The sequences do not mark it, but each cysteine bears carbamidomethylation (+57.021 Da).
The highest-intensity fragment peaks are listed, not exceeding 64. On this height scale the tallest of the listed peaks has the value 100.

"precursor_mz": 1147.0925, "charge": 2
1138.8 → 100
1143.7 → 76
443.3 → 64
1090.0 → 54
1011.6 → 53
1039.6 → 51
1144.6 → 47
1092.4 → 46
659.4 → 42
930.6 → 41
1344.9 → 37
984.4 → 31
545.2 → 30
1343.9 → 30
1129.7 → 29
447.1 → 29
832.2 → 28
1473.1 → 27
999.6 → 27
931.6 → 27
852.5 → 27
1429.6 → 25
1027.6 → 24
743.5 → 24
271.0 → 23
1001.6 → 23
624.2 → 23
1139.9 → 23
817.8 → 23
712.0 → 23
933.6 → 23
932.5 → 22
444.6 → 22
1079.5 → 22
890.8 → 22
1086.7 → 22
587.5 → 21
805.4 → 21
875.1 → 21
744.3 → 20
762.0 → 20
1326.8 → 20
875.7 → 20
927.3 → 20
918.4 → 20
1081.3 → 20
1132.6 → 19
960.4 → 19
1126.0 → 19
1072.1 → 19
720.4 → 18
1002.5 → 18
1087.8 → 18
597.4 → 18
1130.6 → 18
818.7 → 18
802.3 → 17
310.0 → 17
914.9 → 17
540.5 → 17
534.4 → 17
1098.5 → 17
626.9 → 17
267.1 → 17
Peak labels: y5+ 587.5, y10+ 999.6, y11+ +S 1086.7, y12+ +G 1143.7, y14+ +SI 1343.9, y17++ +NYQ 875.1, y22++ 1090.0, b6+ 545.2, b7+ +N 659.4, y14-NH3+ 1326.8, b8-NH3+ 805.4, b11-H2O+ 1132.6, y11+ 13C 1087.8, y12+ 13C 1144.6
Proposed sequence: DTGTGLNYQSIGSGGGIKQIQAK, probability 0.99
Modifications: none | Explained intensity: 25% | Cleavages seen: 8 of 22 | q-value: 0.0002 | Observed mass: 2292.170 Da | Order not shown by the fragments: T2-L6, Y8-Q9, S10-I11, G14-K18, Q19-K23

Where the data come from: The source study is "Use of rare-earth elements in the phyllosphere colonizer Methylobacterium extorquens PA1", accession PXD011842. Species of origin: Methylorubrum extorquens PA1. Sample details: strain: PA1; material: bacterial cells; setting: in planta (Arabidopsis thaliana phyllosphere). The digestion used trypsin. Fragment spectra were generated by HCD and measured on Orbitrap Fusion. Fragment m/z values are accurate only to about 0.5.